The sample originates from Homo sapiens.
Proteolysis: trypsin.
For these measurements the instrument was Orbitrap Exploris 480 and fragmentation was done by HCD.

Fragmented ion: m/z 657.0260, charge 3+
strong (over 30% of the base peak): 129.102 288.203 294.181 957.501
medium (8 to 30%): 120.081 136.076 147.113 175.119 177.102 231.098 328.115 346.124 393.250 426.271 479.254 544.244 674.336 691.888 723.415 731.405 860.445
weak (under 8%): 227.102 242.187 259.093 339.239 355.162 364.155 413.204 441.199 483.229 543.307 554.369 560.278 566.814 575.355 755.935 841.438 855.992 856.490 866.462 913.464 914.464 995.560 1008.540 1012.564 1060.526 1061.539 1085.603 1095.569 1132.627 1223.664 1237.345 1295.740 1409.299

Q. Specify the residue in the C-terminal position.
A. R, arginine.

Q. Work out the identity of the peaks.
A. 175.119 -> y1 +R; 288.203 -> y2 +L; 731.405 -> y6; 860.445 -> y7 +E; 957.501 -> y8 +P; 479.254 -> y8 2+; 1085.603 -> y9 +K; 543.307 -> y9 2+; 1295.740 -> y11 +PL; 691.888 -> y12 2+ +S; 755.935 -> y13 2+ +K; 855.992 -> y15 2+ +SL; 259.093 -> b2 +EE; 346.124 -> b3 +S; 674.336 -> b6 +LKS; 1012.564 -> b9 +PLK; 841.438 -> b15 2+; 328.115 -> b3-H2O; 441.199 -> b4-H2O; 866.462 -> b8-H2O; 231.098 -> a2; 227.102 -> PE internal; 242.187 -> LK internal; 339.239 -> PLK internal; 426.271 -> LKSP internal; 856.490 -> y15 2+ M+1

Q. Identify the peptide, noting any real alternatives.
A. EESLKSPLKPESQLDLR
Conf.: near certain
Other contenders: none

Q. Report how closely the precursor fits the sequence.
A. By calculation the m/z is 657.0249, which means an error of +1.7 ppm.